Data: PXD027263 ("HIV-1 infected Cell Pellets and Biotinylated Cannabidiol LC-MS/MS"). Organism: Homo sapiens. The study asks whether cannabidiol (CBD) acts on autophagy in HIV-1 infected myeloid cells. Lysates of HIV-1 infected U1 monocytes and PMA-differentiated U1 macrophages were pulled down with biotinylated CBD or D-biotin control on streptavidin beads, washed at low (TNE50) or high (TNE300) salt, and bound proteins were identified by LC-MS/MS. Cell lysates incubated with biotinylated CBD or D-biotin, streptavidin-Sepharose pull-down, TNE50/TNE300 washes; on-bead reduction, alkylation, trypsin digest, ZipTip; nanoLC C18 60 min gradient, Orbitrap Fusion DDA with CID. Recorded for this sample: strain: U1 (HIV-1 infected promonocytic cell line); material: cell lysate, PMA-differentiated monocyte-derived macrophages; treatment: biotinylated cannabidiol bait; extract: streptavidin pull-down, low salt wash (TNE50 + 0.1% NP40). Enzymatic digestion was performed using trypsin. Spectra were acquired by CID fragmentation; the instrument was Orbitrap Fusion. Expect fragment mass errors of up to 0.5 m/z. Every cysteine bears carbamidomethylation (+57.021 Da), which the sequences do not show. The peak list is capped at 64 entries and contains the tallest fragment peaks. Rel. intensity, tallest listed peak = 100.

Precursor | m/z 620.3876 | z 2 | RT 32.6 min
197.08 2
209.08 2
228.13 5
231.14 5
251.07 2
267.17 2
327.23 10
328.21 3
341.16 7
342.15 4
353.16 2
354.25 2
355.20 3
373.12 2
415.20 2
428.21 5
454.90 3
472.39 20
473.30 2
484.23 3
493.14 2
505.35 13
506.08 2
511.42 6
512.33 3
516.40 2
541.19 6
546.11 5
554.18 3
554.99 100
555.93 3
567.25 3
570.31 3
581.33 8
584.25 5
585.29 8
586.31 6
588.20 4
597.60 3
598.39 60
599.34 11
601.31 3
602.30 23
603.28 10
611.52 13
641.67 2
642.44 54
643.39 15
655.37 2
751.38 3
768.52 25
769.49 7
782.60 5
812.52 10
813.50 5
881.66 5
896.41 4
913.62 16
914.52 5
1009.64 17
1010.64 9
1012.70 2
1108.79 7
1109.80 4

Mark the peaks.
b2 228.13
y2 231.14
b3 327.23
y4 415.20
b4 428.21
y5 472.39
y5 M+1 473.30
b6-NH3 581.33
b6 598.39
b6 M+1 599.34
prec-H2O²⁺ 611.52
y7 642.44
y7 M+1 643.39
b7 655.37
b8-NH3 751.38
b8 768.52
b8 M+1 769.49
y9 812.52
y9 M+1 813.50
y10 913.62
y10 M+1 914.52
b11 1009.64
b11 M+1 1010.64
y11 1012.70
b12 1108.79
b12 M+1 1109.80

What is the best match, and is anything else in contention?
NIVTGLGIGALVL
Confidence in the match: 99%
Close rivals: none in contention

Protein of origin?
Cytochrome c oxidase assembly factor 3 homolog, mitochondrial (COA3, Q9Y2R0), residues 57 to 69.

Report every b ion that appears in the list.
b2, b3, b4, b6, b7, b8, b11 and b12.

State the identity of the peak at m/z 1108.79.
That's b12 at m/z 1108.79, in other words the first 12 residues (NIVTGLGIGALV), charge 1+.

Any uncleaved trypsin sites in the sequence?
No, none.